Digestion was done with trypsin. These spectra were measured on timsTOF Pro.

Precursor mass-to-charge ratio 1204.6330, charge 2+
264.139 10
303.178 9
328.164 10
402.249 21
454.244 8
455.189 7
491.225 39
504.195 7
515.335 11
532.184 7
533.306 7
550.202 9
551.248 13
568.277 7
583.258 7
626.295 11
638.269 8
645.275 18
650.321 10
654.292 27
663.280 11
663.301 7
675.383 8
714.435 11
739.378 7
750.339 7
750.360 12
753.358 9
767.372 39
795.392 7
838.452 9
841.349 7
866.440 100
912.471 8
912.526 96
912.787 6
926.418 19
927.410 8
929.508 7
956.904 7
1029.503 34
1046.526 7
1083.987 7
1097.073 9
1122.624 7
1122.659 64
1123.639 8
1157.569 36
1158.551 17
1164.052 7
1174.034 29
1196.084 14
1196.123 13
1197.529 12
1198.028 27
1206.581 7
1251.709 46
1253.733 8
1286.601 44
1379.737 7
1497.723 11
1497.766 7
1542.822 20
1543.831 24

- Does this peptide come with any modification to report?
  No, none to report.

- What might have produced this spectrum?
  AQQYYLVYQEPIPTAQLVQR
Certainty: secure, 99%

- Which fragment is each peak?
  303.18 [y2], 402.25 [y3], 515.34 [y4], 714.44 [y6], 912.53 [y8], 1122.66 [y10], 1251.71 [y11], 1379.74 [y12], 1542.82 [y13], 328.16 [b3], 491.23 [b4], 654.29 [b5], 767.37 [b6], 866.44 [b7], 1029.50 [b8], 1157.57 [b9], 1286.60 [b10], 750.34 [b6-NH3], 626.30 [a5], 739.38 [a6], 838.45 [a7], 1196.12 [precursor-NH3 2+], 455.19 [int. QYY], 568.28 [int. QYYL], 1543.83 [y13 isotope]

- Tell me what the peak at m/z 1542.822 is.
  The ion observed at m/z 1542.822 is y13. It represents the last 13 residues (YQEPIPTAQLVQR), charge 1+.

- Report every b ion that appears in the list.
  b3, b4, b5, b6, b7, b8, b9 and b10.

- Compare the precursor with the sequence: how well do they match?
  The m/z should be 1204.6341 in theory, so the error is -0.9 ppm.